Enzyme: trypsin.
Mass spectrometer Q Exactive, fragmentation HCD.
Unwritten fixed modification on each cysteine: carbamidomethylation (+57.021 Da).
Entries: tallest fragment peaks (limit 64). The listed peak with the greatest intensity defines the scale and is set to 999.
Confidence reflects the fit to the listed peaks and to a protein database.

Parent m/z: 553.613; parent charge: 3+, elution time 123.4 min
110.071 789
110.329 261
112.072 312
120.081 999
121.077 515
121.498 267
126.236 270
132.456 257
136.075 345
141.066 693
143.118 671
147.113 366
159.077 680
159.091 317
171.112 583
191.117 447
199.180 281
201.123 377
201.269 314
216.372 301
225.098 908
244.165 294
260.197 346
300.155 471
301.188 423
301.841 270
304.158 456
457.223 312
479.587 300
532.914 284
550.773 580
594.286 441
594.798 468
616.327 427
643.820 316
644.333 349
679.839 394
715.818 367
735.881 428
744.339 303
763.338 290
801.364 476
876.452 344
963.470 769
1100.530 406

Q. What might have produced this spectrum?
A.
#1 LHSFCVGLEGSPDLK: probable

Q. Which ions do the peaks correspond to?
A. 147.113 -> y1, 260.197 -> y2, 616.327 -> y6, 744.339 -> b6, 801.364 -> b7, 1100.530 -> b10, 550.773 -> b10(2+), 594.286 -> b11(2+), 300.155 -> y6-NH3(2+), 110.071 -> imm H, 120.081 -> imm F

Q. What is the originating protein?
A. Asparagine synthetase [glutamine-hydrolyzing] (LOC112273559, A0A2K1IVM2), residues 266 to 280 (other genes whose proteins hold it: 3).

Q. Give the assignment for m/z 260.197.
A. Ion: y2. m/z: 260.197. Corresponds to the last 2 residues (LK), charge 1+.

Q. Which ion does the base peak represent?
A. m/z 120.081 represents imm F, namely the immonium ion of phenylalanine.

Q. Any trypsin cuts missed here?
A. Missed sites: 0.